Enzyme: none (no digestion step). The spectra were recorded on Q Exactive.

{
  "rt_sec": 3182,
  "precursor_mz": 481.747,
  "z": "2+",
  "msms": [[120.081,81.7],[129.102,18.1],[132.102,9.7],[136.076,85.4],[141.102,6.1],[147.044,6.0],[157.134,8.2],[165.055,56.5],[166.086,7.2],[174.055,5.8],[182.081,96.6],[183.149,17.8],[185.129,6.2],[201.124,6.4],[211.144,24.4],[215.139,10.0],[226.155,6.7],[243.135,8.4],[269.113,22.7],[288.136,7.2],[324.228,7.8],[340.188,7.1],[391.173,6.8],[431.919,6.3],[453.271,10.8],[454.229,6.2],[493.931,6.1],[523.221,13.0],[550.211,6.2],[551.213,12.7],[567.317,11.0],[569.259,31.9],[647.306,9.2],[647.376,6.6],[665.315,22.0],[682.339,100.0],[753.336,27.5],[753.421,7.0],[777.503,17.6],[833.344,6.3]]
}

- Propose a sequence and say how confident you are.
  1. LPIENDVY, very high, 99%

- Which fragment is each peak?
  - 136.076: immonium Y
- 182.081: y(1)
- 183.149: a(2)
- 211.144: b(2)
- 215.139: internal IE-CO
- 243.135: internal IE
- 324.228: b(3)
- 340.188: internal PIE
- 453.271: b(4)
- 454.229: internal PIEN
- 567.317: b(5)
- 569.259: internal PIEND
- 665.315: b(6)-NH3
- 682.339: b(6)

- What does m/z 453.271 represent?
  At m/z 453.271: b(4), corresponding to the first 4 residues (LPIE), charge 1+.

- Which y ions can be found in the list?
  y1.

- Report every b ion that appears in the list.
  b2, b3, b4, b5 and b6.

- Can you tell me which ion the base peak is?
  That's b(6) at m/z 682.339, in other words the first 6 residues (LPIEND), charge 1+.